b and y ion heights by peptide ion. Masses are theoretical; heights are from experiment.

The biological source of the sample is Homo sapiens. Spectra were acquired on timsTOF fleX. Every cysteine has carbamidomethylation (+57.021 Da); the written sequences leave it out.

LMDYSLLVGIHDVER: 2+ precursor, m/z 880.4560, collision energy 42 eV
655.316(14) "y_5"
723.338(82) "b_6"
825.421(100) "y_7"
924.490(60) "y_8"
1150.658(62) "y_10"

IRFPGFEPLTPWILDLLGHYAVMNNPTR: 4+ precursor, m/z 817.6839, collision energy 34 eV
366.677(36) "y_6²⁺"
373.219(20) "y_3"
424.227(33) "b_7²⁺"
472.753(100) "b_8²⁺"
487.262(32) "y_4"
529.295(39) "b_9²⁺"
571.335(39) "b_5"
579.819(61) "b_10²⁺"
601.305(31) "y_5"
630.301(41) "y_11²⁺"
718.404(27) "b_6"
732.346(38) "y_6"
743.385(39) "y_13²⁺"
800.899(37) "y_14²⁺"
831.414(29) "y_7"
847.446(63) "b_7"
857.441(24) "y_15²⁺"
902.451(26) "y_8"
913.983(39) "y_16²⁺"
1007.022(29) "y_17²⁺"
1033.577(51) "b_18²⁺"
1055.549(53) "y_18²⁺"
1057.583(45) "b_9"
1065.515(35) "y_9"
1106.073(23) "y_19²⁺"
1158.631(23) "b_10"
1211.141(32) "y_21²⁺"
1259.595(28) "y_11"
1441.763(16) "b_12"

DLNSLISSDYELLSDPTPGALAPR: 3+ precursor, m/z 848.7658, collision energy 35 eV
272.172(52) "y_2"
341.206(52) "y_7²⁺"
343.209(28) "y_3"
430.193(38) "b_4"
440.256(45) "y_9²⁺"
456.293(41) "y_4"
497.769(58) "y_10²⁺"
541.285(45) "y_11²⁺"
543.277(38) "b_5"
584.352(37) "y_6"
654.370(30) "y_13²⁺"
656.361(17) "b_6"
681.404(67) "y_7"
743.393(30) "b_7"
782.452(25) "y_8"
879.505(100) "y_9"
901.452(51) "y_17²⁺"
945.452(33) "b_9"
994.532(43) "y_10"
1001.510(44) "y_19²⁺"
1081.564(43) "y_11"
1108.516(15) "b_10"
1158.589(20) "y_22²⁺"
1194.648(14) "y_12"
1237.558(12) "b_11"
1350.642(22) "b_12"
1665.785(5) "b_15"

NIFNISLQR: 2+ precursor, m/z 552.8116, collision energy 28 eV
375.203(37) "b_3"
416.262(29) "y_3"
503.294(51) "y_4"
602.330(20) "b_5"
616.378(8) "y_5"
689.362(28) "b_6"
730.421(45) "y_6"
877.489(100) "y_7"

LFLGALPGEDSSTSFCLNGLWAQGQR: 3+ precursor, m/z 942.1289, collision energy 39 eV
303.178(9) "y_2"
360.199(24) "y_3"
374.244(11) "b_3"
429.733(20) "y_7²⁺"
431.265(13) "b_4"
458.243(16) "y_8²⁺"
488.258(15) "y_4"
502.302(31) "b_5"
515.265(21) "y_9²⁺"
559.295(38) "y_5"
571.807(20) "y_10²⁺"
615.386(100) "b_6"
651.822(25) "y_11²⁺"
712.439(19) "b_7"
725.356(38) "y_12²⁺"
745.374(66) "y_6"
768.872(20) "y_13²⁺"
769.461(5) "b_8"
858.458(19) "y_7"
862.912(15) "y_15²⁺"
898.503(7) "b_9"
915.480(25) "y_8"
1013.530(10) "b_10"
1028.463(10) "y_18²⁺"
1029.522(18) "y_9"
1056.974(12) "y_19²⁺"
1100.562(14) "b_11"
1105.500(28) "y_20²⁺"
1142.607(9) "y_10"
1162.042(15) "y_21²⁺"
1187.594(11) "b_12"
1197.561(11) "y_22²⁺"
1226.072(21) "y_23²⁺"
1282.614(22) "y_24²⁺"
1288.642(5) "b_13"
1302.637(15) "y_11"
1375.674(15) "b_14"
1536.738(9) "y_13"
1682.773(11) "b_16"

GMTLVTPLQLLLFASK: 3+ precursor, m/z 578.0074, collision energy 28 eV
290.117(31) "b_3"
305.182(30) "y_3"
403.201(17) "b_4"
452.250(35) "y_4"
460.284(36) "y_8²⁺"
502.269(52) "b_5"
516.826(37) "y_9²⁺"
565.334(34) "y_5"
565.353(50) "y_10²⁺"
603.317(14) "b_6"
615.876(67) "y_11²⁺"
665.411(61) "y_12²⁺"
678.419(100) "y_6"
700.370(16) "b_7"
791.503(44) "y_7"
813.454(26) "b_8"
919.561(19) "y_8"
941.512(10) "b_9"
1032.645(58) "y_9"
1054.597(22) "b_10"
1129.698(24) "y_10"
1167.681(4) "b_11"
1230.746(24) "y_11"
1280.765(12) "b_12"
1329.814(10) "y_12"